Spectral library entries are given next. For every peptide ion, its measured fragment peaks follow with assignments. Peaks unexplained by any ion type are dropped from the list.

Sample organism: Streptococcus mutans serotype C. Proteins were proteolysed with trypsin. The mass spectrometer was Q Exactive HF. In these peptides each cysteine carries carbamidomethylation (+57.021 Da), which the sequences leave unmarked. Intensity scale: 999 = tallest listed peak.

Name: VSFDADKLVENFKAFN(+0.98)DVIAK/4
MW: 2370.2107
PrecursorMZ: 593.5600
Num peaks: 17
187.107 411 b2
200.140 102 y2-H2O
201.124 126 y2-NH3
218.149 719 y2
331.233 264 y3
350.136 337 internal-SFD
430.300 379 y4
545.329 452 y5
642.340 208 y6-H2O
660.355 466 y6
690.340 165 y12-NH3++
789.411 262 y7-H2O
807.428 496 y7
876.456 97 b8
878.460 999 y8
1006.547 295 y9
1019.518 108 y18++
Reliability: near certain

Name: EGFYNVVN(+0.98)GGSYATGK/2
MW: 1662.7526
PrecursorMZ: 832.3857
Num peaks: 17
120.081 544 immonium F
129.102 237 y1-H2O
136.076 559 immonium Y
187.072 249 b2
204.135 157 y2
278.114 326 internal-YN
305.182 297 y3
334.141 312 b3
376.220 133 y4
425.184 104 internal-FYN
539.285 78 y5
594.226 136 b5-NH3
692.302 117 b6-H2O
740.354 299 y8
855.383 939 y9
954.455 999 y10
1167.560 93 y12
Reliability: near certain